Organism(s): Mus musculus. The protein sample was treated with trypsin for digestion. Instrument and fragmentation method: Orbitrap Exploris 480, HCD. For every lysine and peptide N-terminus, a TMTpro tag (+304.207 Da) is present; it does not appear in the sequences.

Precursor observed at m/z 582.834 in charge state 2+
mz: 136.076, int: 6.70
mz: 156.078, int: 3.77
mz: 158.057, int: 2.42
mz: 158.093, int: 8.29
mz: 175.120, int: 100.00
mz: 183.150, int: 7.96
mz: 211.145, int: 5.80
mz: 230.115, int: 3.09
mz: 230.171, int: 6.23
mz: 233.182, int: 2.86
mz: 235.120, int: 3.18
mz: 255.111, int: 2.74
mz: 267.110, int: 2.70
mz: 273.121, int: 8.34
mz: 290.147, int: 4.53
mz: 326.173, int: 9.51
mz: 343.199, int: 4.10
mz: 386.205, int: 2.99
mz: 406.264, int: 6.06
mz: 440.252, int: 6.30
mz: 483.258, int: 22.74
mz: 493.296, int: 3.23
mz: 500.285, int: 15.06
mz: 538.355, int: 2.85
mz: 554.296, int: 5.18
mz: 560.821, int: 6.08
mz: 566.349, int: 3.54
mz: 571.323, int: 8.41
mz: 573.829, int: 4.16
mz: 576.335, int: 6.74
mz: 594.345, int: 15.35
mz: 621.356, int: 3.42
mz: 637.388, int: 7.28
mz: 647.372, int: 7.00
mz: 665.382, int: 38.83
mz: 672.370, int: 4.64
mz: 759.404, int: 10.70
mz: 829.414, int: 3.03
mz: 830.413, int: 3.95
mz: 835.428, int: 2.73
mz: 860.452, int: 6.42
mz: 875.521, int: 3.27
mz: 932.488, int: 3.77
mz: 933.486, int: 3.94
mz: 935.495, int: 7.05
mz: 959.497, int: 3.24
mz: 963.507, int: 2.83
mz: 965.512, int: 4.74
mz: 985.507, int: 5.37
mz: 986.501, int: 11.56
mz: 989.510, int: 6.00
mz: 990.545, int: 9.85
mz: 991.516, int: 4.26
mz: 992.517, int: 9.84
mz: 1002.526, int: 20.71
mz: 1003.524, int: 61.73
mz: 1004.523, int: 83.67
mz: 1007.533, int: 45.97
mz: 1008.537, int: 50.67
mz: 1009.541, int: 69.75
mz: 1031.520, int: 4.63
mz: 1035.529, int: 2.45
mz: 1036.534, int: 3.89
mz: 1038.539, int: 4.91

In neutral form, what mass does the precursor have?
It is 1163.653 Da, since (m/z − 1.00728) × 2 gives that value.

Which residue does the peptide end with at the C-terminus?
Arginine, symbol R.

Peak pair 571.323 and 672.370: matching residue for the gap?
A gap of 101.047 fits threonine (T), residue mass 101.048.

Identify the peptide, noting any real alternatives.
TSTAPLDR - firm, 99%

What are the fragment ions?
175.120: y1
290.147: y2
500.285: y4
571.323: y5
672.370: y6
759.404: y7
406.264: b1
493.296: b2
594.345: b3
665.382: b4
875.521: b6
990.545: b7
158.093: y1-NH3
273.121: y2-NH3
386.205: y3-NH3
483.258: y4-NH3
554.296: y5-NH3
576.335: b3-H2O
647.372: b4-H2O
566.349: a3
637.388: a4
573.829: p-H2O++
326.173: internal PLD